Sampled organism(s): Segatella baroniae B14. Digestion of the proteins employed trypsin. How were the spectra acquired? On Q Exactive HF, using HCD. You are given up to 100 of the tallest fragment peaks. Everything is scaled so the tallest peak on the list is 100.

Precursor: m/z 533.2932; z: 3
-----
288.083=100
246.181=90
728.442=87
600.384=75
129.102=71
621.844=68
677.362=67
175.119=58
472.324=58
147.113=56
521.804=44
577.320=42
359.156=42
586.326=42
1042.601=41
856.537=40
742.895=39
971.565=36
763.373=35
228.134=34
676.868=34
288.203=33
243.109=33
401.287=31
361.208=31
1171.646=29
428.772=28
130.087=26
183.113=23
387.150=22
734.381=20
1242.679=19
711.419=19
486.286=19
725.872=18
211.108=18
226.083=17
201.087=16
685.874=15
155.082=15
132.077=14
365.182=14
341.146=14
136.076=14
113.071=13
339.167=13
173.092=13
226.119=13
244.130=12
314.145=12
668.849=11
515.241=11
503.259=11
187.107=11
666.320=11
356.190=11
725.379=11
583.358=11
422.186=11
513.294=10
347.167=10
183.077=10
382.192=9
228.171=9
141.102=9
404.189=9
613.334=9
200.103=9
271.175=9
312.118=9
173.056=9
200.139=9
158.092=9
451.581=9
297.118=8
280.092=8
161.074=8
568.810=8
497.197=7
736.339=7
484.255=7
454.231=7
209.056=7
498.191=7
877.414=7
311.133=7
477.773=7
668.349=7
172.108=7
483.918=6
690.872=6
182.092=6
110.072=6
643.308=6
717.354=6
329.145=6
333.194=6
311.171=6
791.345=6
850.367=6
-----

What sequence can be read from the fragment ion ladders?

For the precursor at m/z 533.2932 in charge state 3+, the neutral mass is 1596.858 Da.

y series, read from the C-terminus, starting from water plus a proton (19.018):
y1 175.119: +156.101 = R
y2 288.203: +113.084 = L/I
y3 401.287: +113.084 = L/I
y4 472.324: +71.037 = A
y5 600.384: +128.060 = Q
y6 728.442: +128.058 = Q
y7 856.537: +128.095 = K
y8 971.565: +115.028 = D
y9 1042.601: +71.036 = A
y10 1171.646: +129.045 = E
y11 1242.679: +71.033 = A
Subtract the last y ion from the whole peptide (MH+): 355.19 = an unresolved gap

Here is the b series, read from the N-terminus and starting from a proton (1.007):
b2 228.134: +227.127 = perhaps A + R, or L/I + N, or Q + V (order unknown)
b3 356.190: +128.056 = Q

These steps get as far as <227.127>QAEADKQQALLR, leaving the gaps open. Any L could be I.

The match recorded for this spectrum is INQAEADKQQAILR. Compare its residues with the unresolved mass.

The gap of 227.127 is IN, calculated 227.127.
Whole peptide: calculated 1596.858 Da, measured 1596.858.

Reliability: secure, 99%
What each peak is: y1-NH3 158.092, internal-QA-CO 172.108, internal-AE-CO 173.092, y1 175.119, internal-AE-H2O 183.077, internal-QA 200.103, a2 200.139, internal-AE 201.087, b2-NH3 211.108, b2 228.134, internal-NQ 243.109, internal-DK 244.130, y2-NH3 271.175, y2 288.203, internal-QAE-H2O 311.133, internal-NQA 314.145, internal-QAE 329.145, b3-NH3 339.167, b3 356.190, internal-AEAD 387.150, y3 401.287, y7²⁺ 428.772, y4 472.324, y8-NH3²⁺ 477.773, y8²⁺ 486.286, y9-NH3²⁺ 513.294, y9²⁺ 521.804, y10-H2O²⁺ 577.320, y5-NH3 583.358, y10²⁺ 586.326, y5 600.384, y11-NH3²⁺ 613.334, y11²⁺ 621.844, y12-H2O²⁺ 676.868, y12-NH3²⁺ 677.362, y12²⁺ 685.874, y6-NH3 711.419, y6 728.442, y13-NH3²⁺ 734.381, y13²⁺ 742.895, y7 856.537, y8 971.565, y9 1042.601, y10 1171.646, y11 1242.679
Further peaks fit a co-eluting peptide: GMNPYVNDR (2+), giving y3 404.189, y4 503.259, y5 666.320, y6 763.373, y7 877.414